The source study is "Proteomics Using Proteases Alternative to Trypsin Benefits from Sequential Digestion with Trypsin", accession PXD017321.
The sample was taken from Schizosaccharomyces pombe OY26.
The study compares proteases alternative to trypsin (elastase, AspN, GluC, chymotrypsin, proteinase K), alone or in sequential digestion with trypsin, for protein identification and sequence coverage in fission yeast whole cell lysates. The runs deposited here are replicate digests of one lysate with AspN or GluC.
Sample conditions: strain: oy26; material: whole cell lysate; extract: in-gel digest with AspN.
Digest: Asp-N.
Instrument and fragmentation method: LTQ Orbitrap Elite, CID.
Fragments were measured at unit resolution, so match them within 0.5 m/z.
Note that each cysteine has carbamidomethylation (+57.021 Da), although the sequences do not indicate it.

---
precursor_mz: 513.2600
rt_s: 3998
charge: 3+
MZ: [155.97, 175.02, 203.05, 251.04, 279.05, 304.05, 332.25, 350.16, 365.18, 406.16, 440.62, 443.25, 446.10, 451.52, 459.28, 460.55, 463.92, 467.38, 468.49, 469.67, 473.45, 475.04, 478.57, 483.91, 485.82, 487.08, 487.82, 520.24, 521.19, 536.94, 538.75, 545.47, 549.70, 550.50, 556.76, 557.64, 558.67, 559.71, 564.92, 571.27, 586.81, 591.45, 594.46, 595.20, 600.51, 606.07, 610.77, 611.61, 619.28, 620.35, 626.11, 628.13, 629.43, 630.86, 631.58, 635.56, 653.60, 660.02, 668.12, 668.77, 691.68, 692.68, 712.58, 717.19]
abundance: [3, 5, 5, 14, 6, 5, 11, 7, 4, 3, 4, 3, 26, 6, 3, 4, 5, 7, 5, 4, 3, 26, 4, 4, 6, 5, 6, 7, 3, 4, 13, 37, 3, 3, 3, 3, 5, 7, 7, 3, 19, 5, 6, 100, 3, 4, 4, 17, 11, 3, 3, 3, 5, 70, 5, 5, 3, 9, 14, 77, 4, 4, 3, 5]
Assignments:
ion	m/z
y1 +H	155.97
y3 +HL	406.16
y4 +N	520.24
y5 +V	619.28
y8++ +RWQ	545.47
y9++ +V	595.20
y10++ +F	668.77
y10+++	446.10
y11+++ +S	475.04
b2 +DS	203.05
b3 +F	350.16
y2-H2O	251.04
b3-H2O	332.25
y4 isotope	521.19
y5 isotope	620.35
Plausible peptides:
- DSFVRWQVNHLH, almost certain
Theoretical neutral mass: 1536.7586 Da
Matched intensity: 50%
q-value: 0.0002
Protein: Putative leucine--tRNA ligase, cytoplasmic (lrs1, Q10490)
Position in protein: 237-248
Species: Schizosaccharomyces pombe
Neutral mass: 1536.758 Da